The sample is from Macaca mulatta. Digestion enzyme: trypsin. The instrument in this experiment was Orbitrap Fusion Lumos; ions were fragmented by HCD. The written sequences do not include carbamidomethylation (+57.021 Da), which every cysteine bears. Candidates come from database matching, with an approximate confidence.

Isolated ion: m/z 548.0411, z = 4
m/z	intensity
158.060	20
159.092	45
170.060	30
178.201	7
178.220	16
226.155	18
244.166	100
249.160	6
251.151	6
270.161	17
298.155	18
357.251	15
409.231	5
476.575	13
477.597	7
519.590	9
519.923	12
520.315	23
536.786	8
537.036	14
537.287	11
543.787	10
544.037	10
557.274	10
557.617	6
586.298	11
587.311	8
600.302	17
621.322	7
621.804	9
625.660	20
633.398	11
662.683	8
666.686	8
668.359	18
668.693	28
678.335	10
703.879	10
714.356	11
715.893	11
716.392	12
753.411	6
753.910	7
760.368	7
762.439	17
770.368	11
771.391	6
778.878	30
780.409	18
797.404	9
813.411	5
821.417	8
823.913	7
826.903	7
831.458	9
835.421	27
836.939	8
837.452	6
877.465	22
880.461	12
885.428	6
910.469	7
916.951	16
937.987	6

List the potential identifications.
WKDSLEFRHIDELYLPK - 0.99

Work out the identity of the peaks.
159.092: imm(W), 226.155: y2-H2O, 244.166: y2, 251.151: int. HI, 298.155: b2-NH3, 357.251: y3, 476.575: b11(3+), 477.597: y11(3+), 519.590: b12(3+), 519.923: b12(3+) isotope, 520.315: y4, 543.787: precursor-NH3(4+), 544.037: precursor-NH3(4+) isotope, 587.311: y14(3+), 600.302: b9(2+), 625.660: y15(3+), 633.398: y5, 668.359: y16(3+), 668.693: y16(3+) isotope, 714.356: b11(2+), 715.893: y11(2+), 716.392: y11(2+) isotope, 762.439: y6, 770.368: b12-NH3(2+), 778.878: b12(2+), 780.409: y12(2+), 826.903: b13-NH3(2+), 835.421: b13(2+), 877.465: y7, 880.461: y14(2+), 916.951: b14(2+), 937.987: y15(2+)

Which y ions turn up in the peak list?
y2, y3, y4, y5, y6, y7, y11, y12, y14, y15 and y16.

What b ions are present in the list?
b9, b11, b12, b13 and b14.